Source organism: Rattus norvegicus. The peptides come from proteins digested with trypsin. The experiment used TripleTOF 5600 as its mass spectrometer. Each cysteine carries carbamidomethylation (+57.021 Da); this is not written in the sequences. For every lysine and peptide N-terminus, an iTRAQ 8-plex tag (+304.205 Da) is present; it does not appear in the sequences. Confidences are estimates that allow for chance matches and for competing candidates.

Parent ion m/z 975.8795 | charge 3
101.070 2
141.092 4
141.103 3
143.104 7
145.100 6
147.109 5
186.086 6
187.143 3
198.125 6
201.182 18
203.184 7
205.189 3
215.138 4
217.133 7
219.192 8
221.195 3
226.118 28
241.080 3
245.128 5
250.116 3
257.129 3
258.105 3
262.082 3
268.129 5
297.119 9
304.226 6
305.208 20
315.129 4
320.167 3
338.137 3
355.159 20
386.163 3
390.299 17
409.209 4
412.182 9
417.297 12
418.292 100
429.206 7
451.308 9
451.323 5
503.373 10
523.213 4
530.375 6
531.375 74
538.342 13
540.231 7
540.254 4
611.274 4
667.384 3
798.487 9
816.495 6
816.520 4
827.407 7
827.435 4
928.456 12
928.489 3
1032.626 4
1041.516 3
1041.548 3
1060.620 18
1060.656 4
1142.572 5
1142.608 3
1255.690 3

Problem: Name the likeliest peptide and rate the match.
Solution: IIPSTPFPQEGQALTLTCESK (prob. 0.99)

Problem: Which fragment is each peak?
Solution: 101.070 (immonium Q); 186.086 (internal GQ); 187.143 (internal LT-CO); 215.138 (internal LT); 217.133 (internal PF-CO); 226.118 (internal PQ); 245.128 (internal PF); 258.105 (internal QE); 262.082 (internal TC); 297.119 (internal QEG-H2O); 305.208 (whole tag); 315.129 (internal QEG); 355.159 (internal PQE); 386.163 (internal EGQA); 390.299 (a1); 412.182 (internal PQEG); 418.292 (b1); 451.323 (y1); 503.373 (a2); 531.375 (b2); 538.342 (y2); 611.274 (internal PQEGQA); 667.384 (y3); 798.487 (b5-H2O); 816.520 (b5); 827.435 (y4); 928.456 (y5); 1032.626 (a7); 1041.548 (y6); 1060.620 (b7); 1142.608 (y7); 1255.690 (y8)

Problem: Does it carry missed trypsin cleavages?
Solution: Missed sites: 0.

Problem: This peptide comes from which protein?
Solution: Cell adhesion molecule 2 (Cadm2, Q1WIM2), residues 231 to 251.